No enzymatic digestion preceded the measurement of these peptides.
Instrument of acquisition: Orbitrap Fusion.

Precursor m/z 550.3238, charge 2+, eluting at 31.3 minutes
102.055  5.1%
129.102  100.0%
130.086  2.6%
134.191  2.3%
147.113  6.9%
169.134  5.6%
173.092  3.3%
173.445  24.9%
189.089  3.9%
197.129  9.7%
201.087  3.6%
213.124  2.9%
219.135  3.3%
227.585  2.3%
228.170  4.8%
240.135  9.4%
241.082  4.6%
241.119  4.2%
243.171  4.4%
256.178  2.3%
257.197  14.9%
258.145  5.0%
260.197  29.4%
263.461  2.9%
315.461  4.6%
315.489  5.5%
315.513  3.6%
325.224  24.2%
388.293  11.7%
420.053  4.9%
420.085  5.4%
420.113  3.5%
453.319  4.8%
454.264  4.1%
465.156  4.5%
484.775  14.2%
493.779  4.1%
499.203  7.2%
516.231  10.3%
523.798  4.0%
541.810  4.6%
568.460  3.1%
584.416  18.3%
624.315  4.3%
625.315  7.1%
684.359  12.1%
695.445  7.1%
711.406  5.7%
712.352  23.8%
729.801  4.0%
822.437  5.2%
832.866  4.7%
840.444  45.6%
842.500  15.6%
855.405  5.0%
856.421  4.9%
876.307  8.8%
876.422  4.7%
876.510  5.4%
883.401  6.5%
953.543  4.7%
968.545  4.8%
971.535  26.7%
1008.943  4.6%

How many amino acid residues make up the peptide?
Its length is 9 residues.

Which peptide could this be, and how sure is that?
KEEEPVKKI, confident, 99%

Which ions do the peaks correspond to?
102.055 → imm. E
169.134 → internal PV-CO
197.129 → internal PV
228.170 → internal VK
240.135 → b2-H2O
241.119 → b2-NH3
243.171 → y2-NH3
257.197 → internal KK
258.145 → b2
260.197 → y2
325.224 → internal PVK
388.293 → y3
453.319 → internal PVKK
454.264 → internal EPVK
484.775 → b8²⁺
499.203 → b4-NH3
516.231 → b4
541.810 → p-NH3²⁺
584.416 → y5
684.359 → a6
695.445 → y6-H2O
712.352 → b6
822.437 → b7-H2O
840.444 → b7
842.500 → y7
968.545 → b8
971.535 → y8

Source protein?
Heterogeneous nuclear ribonucleoprotein D0 (HNRNPD, Q14103), residues 231 to 239.

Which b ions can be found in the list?
b2, b4, b6, b7 and b8.

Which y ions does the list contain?
y2, y3, y5, y7 and y8.